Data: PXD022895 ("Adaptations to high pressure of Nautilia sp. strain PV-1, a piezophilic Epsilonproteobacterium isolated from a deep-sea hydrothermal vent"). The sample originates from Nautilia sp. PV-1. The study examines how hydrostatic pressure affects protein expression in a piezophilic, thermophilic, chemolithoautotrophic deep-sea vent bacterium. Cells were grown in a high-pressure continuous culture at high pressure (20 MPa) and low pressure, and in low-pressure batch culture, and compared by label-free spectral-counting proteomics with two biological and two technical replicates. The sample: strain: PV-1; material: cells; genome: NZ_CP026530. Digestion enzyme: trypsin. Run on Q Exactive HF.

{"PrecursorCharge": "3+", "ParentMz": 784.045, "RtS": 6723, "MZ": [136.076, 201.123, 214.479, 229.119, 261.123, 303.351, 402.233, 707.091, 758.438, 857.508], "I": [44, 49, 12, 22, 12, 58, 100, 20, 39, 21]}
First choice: DLTM[Oxidation]IM[Oxidation]AAHGC[Carbamidomethyl]PYVATAIPGTK, probability 60%
Marked peaks: 402.233 is y4, 201.123 is a2, 136.076 is imm Y, 758.438 is y8, 229.119 is b2, 857.508 is y9, 261.123 is PY internal